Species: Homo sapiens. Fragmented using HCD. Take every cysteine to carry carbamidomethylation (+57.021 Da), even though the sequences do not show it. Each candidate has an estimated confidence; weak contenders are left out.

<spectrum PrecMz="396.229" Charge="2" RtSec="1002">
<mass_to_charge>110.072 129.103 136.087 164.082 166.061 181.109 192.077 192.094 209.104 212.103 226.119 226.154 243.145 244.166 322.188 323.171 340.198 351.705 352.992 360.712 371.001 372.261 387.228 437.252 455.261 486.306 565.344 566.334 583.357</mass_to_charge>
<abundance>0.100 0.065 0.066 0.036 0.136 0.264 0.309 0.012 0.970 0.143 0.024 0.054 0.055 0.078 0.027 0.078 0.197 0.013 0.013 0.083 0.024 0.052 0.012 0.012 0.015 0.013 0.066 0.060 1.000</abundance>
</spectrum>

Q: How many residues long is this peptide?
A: Its length is 7 residues.

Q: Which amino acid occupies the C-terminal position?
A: Lysine (K)

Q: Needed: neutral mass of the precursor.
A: Computed: 790.443 Da. Method: (m/z − 1.00728) × 2.

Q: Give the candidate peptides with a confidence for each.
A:
* AHPNKPK | very strong, 99%

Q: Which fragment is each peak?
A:
m/z 110.072: imm(H)
m/z 129.103: y1-H2O
m/z 181.109: a2
m/z 209.104: b2
m/z 212.103: int(PN)
m/z 226.154: y2-H2O
m/z 243.145: int(NK)
m/z 244.166: y2
m/z 340.198: int(PNK)
m/z 360.712: y6++
m/z 372.261: y3
m/z 387.228: prec-H2O++
m/z 437.252: int(PNKP)
m/z 486.306: y4
m/z 566.334: y5-NH3
m/z 583.357: y5

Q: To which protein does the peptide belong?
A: Jupiter microtubule associated homolog 2 (JPT2, Q9H910), residues 106 to 112.

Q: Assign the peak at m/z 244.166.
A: m/z 244.166 is y2: the last 2 residues (PK), charge 1+.

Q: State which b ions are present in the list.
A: b2.